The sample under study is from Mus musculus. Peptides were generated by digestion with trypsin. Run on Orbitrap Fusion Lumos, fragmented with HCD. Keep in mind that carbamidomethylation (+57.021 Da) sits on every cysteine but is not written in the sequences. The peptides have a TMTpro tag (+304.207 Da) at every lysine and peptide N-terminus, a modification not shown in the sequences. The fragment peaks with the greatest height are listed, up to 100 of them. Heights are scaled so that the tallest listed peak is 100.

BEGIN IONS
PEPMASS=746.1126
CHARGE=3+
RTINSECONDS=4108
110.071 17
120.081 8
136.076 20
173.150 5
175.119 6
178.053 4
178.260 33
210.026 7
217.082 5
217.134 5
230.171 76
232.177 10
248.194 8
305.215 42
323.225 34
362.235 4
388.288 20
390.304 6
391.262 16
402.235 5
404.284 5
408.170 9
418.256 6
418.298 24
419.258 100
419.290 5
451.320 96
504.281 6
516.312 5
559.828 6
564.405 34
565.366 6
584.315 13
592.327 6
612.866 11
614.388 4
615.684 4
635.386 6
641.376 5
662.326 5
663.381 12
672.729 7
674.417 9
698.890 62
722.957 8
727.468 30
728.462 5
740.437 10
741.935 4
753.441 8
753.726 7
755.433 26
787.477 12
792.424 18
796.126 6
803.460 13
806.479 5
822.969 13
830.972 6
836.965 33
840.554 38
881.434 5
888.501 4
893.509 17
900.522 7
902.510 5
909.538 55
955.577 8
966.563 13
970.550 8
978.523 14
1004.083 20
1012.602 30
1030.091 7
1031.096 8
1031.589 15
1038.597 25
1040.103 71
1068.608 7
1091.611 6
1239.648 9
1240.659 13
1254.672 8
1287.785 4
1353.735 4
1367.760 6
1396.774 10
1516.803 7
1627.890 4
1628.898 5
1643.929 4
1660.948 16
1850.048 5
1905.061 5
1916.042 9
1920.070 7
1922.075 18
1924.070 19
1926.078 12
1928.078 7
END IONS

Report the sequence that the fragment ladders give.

Precursor m/z 746.1126, charge 3+, neutral mass 2235.316 Da.

With water plus a proton (19.018) as the starting point, the y ladder from the C-terminus reads:
y1 451.320: +432.302 = K(+304.21)
y2 564.405: +113.085 = L/I
y3 727.468: +163.063 = Y
y4 840.554: +113.086 = L/I
y5 955.577: +115.023 = D
y6 1012.602: +57.025 = G
What is left from the last y ion to MH+: 1223.72 = unidentified residues

b series from the N-terminal end, starting value H+ (1.007):
b1 419.258: +418.251 = N with the terminal +304.21
b2 516.312: +97.054 = P
b3 663.381: +147.069 = F
b4 792.424: +129.043 = E
b? 1396.774: +604.350 = unidentified residues

b 792.424 plus y 1012.602 differs from the neutral mass plus two protons by 432.30 = K(+304.21)

The peptide in the match is NPFEKGDLYIK, at 2235.308 Da by calculation. Telling L from I takes more than these masses.

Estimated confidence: near certain, 99%
What each peak is:
y1: 451.320
y2: 564.405
y3: 727.468
y4: 840.554
y5: 955.577
y6: 1012.602
y7++: 722.957
y8++: 787.477
y10++: 909.538
b1: 419.258
b2: 516.312
b3: 663.381
b4: 792.424
b5++: 612.866
b6++: 641.376
b7: 1396.774
b7++: 698.890
b8++: 755.433
b9++: 836.965
b10++: 893.509
a1: 391.262
a3: 635.386
p-NH3+++: 740.437
int(PFEK): 806.479
int(PFEKGD): 978.523
immonium F: 120.081
immonium Y: 136.076
cleaved tag: 305.215